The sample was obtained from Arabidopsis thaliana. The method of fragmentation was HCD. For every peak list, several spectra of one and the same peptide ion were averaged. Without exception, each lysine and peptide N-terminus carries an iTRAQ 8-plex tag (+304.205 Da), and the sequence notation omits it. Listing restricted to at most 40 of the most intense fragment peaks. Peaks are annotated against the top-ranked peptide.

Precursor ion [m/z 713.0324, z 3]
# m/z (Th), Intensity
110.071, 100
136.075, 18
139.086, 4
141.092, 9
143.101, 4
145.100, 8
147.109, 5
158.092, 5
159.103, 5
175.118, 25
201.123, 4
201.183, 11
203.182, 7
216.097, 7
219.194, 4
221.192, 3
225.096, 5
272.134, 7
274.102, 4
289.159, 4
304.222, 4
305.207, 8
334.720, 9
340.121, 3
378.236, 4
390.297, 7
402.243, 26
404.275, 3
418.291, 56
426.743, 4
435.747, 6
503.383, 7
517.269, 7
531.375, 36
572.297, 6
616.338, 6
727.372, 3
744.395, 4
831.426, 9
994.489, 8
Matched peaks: 110.07: imm H, 136.08: imm Y, 158.09: y1-NH3, 175.12: y1, 216.10: int(SQ), 225.10: int(HS), 272.13: y2-NH3, 274.10: int(DTG), 289.16: y2, 305.21: intact tag, 334.72: b3++, 340.12: int(HSD), 378.24: b4++, 390.30: a1, 402.24: y3, 418.29: b1, 426.74: b5-H2O++, 435.75: b5++, 503.38: a2, 517.27: y4, 531.38: b2, 572.30: b8++, 616.34: y5, 727.37: y6-NH3, 744.40: y6, 831.43: y7, 994.49: y8
Possible peptides:
  LLHSDTGDYSQVDLNR [secure]
Chemical formula: C84[13C]7H145N26[15N]O32 | Theoretical neutral mass: 2136.0754 Da | Share of listed intensity explained: 84% | Species: Arabidopsis thaliana